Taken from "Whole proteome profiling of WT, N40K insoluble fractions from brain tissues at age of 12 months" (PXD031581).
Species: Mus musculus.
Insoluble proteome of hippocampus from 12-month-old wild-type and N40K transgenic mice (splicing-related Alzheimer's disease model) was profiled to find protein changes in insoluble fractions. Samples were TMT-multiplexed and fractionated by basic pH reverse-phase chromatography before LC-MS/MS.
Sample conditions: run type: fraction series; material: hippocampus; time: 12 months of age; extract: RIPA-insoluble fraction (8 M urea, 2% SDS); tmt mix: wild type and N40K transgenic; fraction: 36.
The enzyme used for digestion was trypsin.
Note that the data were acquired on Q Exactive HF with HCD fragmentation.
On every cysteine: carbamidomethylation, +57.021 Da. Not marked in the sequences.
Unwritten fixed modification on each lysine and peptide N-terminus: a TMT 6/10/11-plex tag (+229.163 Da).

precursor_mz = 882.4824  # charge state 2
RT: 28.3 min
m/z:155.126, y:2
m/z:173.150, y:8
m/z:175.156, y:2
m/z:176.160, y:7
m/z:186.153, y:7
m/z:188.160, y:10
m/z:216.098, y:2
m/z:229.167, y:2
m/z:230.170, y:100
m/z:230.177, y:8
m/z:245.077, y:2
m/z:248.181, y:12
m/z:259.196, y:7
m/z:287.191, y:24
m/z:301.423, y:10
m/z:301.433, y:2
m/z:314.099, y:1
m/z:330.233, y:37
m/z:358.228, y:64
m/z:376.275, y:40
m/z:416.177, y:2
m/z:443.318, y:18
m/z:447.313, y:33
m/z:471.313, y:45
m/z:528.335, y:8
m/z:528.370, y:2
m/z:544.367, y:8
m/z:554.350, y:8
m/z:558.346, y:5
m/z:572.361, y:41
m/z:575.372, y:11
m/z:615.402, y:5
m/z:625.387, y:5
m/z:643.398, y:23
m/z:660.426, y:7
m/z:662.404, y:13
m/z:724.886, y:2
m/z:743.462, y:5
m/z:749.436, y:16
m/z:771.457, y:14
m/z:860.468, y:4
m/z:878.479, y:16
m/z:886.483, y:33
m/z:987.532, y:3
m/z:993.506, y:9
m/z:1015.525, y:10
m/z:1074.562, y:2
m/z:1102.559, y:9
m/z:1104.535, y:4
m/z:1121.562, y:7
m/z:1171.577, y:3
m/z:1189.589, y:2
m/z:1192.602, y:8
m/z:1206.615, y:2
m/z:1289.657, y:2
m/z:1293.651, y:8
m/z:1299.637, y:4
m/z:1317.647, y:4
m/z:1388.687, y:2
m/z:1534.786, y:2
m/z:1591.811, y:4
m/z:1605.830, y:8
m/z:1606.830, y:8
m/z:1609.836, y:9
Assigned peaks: y1 376.275, y2 447.313, y3 575.372, y4 662.404, y5 749.436, y6 878.479, y7 993.506, y8 1121.562, y9 1192.602, y10 1293.651, b1 287.191, b2 358.228, b3 471.313, b4 572.361, b5 643.398, b6 771.457, b7 886.483, b8 1015.525, b9 1102.559, b10 1189.589, b11 1317.647, b12 1388.687, y3-NH3 558.346, y6-H2O 860.468, y8-NH3 1104.535, b4-H2O 554.350, b5-H2O 625.387, b10-H2O 1171.577, b11-H2O 1299.637, a1 259.196, a2 330.233, a3 443.318, a4 544.367, a5 615.402, a6 743.462, a8 987.532, a9 1074.562, a11 1289.657, internal-SQ 216.098, internal-DE 245.077, internal-TAQD 416.177, cleaved tag 230.170
Best candidate: GALTAQDESSQAK
Match probability: 99%
Alternative assignments: n/a
Modified residues: only the fixed ones
Calculated monoisotopic mass: 1762.9467 Da
Precursor mass error: +2.0 ppm
Protein match: A-kinase anchor protein 8-like (Akap8l, Q9R0L7)
Position in protein: 351-363